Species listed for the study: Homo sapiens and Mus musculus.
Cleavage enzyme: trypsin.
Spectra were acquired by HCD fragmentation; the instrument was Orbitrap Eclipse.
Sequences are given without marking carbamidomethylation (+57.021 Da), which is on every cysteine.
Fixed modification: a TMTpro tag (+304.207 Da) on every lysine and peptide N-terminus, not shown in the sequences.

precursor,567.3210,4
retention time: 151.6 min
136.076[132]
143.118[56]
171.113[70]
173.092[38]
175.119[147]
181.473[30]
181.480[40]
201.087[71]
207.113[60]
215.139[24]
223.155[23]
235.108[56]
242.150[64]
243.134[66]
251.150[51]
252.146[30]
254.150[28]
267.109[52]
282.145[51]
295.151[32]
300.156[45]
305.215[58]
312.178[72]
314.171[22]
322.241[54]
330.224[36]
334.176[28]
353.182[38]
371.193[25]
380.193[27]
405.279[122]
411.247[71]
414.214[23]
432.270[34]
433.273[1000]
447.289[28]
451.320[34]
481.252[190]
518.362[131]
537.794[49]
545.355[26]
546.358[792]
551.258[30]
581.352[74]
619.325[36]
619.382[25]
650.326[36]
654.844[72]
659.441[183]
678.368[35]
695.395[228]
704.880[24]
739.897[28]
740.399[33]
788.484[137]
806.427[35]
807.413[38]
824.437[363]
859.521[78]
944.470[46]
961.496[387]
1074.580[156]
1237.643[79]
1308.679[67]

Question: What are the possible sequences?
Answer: QILEAVAYLHENGIVHR [99%]

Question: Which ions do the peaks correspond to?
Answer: imm. Y = 136.076, internal-AV-CO = 143.118, internal-AV = 171.113, internal-EA-CO = 173.092, y1 = 175.119, internal-EA = 201.087, internal-AY-CO = 207.113, internal-LE-CO = 215.139, internal-LH-CO = 223.155, internal-AY = 235.108, internal-AVA = 242.150, internal-LE = 243.134, internal-LH = 251.150, internal-HE = 267.109, internal-EAV-H2O = 282.145, y2-NH3 = 295.151, internal-EAV = 300.156, intact tag = 305.215, y2 = 312.178, internal-LEA = 314.171, internal-VAY = 334.176, internal-EAVA = 371.193, internal-LHE = 380.193, a1 = 405.279, y3 = 411.247, internal-YLH = 414.214, b1 = 433.273, y8++ = 481.252, a2 = 518.362, y9++ = 537.794, b2 = 546.358, y5 = 581.352, y10++ = 619.325, y11++ = 654.844, b3 = 659.441, y6-NH3 = 678.368, y6 = 695.395, y13++ = 739.897, y13++ isotope = 740.399, b4 = 788.484, y7-H2O = 806.427, y7-NH3 = 807.413, y7 = 824.437, b5 = 859.521, y8-NH3 = 944.470, y8 = 961.496, y9 = 1074.580, y10 = 1237.643, y11 = 1308.679

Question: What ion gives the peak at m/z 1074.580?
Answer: The peak at m/z 1074.580 is the ion y9, which here means the last 9 residues (LHENGIVHR), charge 1+.

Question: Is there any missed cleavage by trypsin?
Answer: Count: 0.

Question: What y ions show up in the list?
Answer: y1, y2, y3, y5, y6, y7, y8, y9, y10, y11 and y13.